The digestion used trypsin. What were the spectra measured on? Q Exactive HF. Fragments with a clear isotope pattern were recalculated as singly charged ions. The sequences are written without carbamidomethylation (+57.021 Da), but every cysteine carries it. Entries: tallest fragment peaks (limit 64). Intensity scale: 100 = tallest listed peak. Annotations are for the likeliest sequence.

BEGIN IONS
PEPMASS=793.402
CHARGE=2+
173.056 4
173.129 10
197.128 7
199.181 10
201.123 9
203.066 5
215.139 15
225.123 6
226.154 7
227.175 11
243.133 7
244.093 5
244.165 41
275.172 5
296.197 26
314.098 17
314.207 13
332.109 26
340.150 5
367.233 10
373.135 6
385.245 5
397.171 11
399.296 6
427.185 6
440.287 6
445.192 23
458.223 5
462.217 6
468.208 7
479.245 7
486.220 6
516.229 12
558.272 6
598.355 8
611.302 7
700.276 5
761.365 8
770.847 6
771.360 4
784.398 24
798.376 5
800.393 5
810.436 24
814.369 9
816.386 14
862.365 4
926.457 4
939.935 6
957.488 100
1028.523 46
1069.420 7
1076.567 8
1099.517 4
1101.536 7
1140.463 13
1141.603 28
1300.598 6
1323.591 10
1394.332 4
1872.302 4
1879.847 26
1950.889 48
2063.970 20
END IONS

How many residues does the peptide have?
A total of 15 residues.

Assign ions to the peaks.
203.066 = b2 | 314.098 = b3-H2O | 332.109 = b3 | 367.233 = int(PVAV) | 427.185 = b4-H2O | 445.192 = b4 | 462.217 = y4 | 479.245 = y9(2+) | 558.272 = b5 | 611.302 = b6-H2O | 761.365 = y7 | 784.398 = parent-H2O(2+) | 957.488 = y9 | 1028.523 = y10 | 1141.603 = y11

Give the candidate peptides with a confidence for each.
DSELLAPVAVEDAEK - high, 99%

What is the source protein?
Small ribosomal subunit protein eS4 (rps4e, A0A060HNA0), residues 105 to 119.

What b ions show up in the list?
b2, b3, b4 and b5.

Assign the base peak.
Assignment for m/z 957.488: y9, i.e. the last 9 residues (PVAVEDAEK), charge 1+.

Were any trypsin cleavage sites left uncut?
Zero.